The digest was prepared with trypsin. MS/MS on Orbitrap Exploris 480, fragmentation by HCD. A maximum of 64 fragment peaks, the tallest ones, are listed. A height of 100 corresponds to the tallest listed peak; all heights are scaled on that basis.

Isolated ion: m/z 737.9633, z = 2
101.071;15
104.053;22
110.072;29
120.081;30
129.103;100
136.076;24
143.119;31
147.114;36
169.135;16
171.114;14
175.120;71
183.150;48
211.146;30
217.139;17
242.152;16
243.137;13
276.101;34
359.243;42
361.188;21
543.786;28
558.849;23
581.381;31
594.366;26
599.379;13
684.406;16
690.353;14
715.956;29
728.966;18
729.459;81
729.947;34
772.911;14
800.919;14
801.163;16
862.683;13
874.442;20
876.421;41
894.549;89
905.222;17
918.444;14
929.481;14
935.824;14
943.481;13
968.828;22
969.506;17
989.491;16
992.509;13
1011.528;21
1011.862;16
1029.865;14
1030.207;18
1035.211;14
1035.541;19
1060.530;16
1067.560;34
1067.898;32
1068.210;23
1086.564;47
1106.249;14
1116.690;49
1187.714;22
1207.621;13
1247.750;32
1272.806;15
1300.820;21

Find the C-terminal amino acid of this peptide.
Arginine, written R.

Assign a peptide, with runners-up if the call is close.
PITLRPLPVEAIR, 99%

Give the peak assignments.
175.120: y1+; 183.150: a2+; 211.146: b2+; 359.243: y3+; 558.849: b10++; 581.381: b5+; 594.366: b11++; 684.406: y6+; 728.966: parent-H2O++; 729.459: parent-NH3++; 894.549: y8+; 1116.690: b10+; 1187.714: b11+; 1247.750: y11-NH3+; 1300.820: b12+

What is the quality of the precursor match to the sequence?
Theory gives m/z 737.9588; the error is then +6.0 ppm.

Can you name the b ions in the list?
b2, b5, b10, b11 and b12.